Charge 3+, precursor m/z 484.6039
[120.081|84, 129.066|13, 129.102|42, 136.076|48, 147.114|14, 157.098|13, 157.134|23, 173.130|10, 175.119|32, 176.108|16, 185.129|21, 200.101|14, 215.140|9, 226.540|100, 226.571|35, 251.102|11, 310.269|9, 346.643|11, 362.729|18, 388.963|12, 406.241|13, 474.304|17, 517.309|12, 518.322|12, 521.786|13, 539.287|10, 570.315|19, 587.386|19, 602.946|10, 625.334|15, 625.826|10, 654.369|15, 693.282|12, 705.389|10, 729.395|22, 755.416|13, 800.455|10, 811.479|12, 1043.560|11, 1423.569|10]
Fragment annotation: a2 157.134, y1 175.119, b2 185.129, y4 517.309, y9++ 521.786, y10++ 570.315, y11-H2O++ 625.334, y11-NH3++ 625.826, y5 654.369, y6 755.416
Peptide candidates: {"IAQPSSLTHTQLR": 0.99}
Molecular formula: C62H106N20O20 | Calculated monoisotopic mass: 1450.7892 Da | Error: +0.4 ppm | Backbone bonds with an ion: 7 of 12 | Order not shown by the fragments: I1-A2, S5-L7, T10-L12

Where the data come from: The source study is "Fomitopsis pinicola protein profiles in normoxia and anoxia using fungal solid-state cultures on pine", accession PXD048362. Material from Fomitopsis pinicola was analysed. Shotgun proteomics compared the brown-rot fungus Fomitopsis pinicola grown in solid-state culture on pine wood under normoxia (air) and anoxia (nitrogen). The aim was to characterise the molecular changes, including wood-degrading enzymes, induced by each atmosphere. Digestion protease: trypsin. Instrument used: Orbitrap Exploris 480.